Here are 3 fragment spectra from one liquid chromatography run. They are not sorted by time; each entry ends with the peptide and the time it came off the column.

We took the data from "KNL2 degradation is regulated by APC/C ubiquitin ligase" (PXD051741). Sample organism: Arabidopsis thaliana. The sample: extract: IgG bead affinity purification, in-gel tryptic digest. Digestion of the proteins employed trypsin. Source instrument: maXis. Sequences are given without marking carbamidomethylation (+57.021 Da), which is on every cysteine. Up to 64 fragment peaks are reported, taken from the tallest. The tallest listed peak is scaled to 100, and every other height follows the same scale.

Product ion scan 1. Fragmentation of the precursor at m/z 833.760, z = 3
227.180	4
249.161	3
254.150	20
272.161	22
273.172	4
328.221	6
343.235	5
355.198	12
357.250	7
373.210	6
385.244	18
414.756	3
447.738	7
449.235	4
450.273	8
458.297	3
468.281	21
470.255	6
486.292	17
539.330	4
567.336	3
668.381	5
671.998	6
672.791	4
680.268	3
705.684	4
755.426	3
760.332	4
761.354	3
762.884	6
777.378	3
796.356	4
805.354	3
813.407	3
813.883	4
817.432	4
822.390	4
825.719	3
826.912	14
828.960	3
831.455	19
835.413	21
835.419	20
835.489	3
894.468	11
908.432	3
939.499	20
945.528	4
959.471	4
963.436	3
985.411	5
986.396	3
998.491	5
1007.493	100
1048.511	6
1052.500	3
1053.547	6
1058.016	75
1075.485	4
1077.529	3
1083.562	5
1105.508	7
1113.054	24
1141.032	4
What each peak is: 254.15 = b3-H2O; 272.16 = b3; 328.22 = int. IIT; 357.25 = a4; 385.24 = b4; 458.30 = a5; 468.28 = b5-H2O; 470.26 = y9++; 486.29 = b5; 567.34 = y5; 668.38 = y6; 762.88 = y14++; 826.91 = y15++; 939.50 = y9; 998.49 = y18-H2O++; 1007.49 = y18++; 1053.55 = y10; 1058.02 = y19++
Putative IDs: {"ASIITPTYQWGEVNPSSTGVVHR": "99%"}
tR = 47.0 min

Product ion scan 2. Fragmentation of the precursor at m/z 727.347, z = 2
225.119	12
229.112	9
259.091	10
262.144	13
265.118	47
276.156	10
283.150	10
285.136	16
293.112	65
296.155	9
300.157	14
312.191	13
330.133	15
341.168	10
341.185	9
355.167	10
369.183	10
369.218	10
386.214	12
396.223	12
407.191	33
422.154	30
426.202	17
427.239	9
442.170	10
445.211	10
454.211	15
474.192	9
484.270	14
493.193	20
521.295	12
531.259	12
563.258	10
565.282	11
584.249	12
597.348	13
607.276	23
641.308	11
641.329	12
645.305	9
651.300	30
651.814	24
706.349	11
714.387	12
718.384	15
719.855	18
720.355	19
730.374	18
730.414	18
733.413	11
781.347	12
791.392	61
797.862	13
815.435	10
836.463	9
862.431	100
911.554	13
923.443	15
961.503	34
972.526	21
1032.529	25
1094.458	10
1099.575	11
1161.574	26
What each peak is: 259.09 = int. EE; 265.12 = a2; 276.16 = y2; 293.11 = b2; 300.16 = int. EAV; 407.19 = y3; 422.15 = b3; 445.21 = int. LAEM; 493.19 = b4; 607.28 = y5; 720.36 = y6; 791.39 = y7; 862.43 = y8; 961.50 = y9; 1032.53 = y10; 1161.57 = y11
Putative IDs: {"YEEAVAALAEMEK": "99%"}
tR = 48.1 min

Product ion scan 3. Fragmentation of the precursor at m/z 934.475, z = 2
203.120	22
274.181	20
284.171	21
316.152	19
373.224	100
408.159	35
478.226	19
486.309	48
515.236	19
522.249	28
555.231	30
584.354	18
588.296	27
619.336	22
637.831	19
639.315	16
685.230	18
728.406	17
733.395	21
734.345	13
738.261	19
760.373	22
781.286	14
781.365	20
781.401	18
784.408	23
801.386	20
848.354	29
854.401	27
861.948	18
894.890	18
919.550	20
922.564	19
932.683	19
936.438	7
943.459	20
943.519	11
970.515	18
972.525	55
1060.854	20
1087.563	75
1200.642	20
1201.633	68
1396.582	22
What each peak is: 373.22 = y3; 408.16 = b3; 486.31 = y4; 555.23 = b4; 728.41 = y6; 781.40 = b6; 972.53 = y8; 1087.56 = y9; 1200.64 = y10
Putative IDs: {"FMEFLIDMLNQLPTR": "99%"}
tR = 88.8 min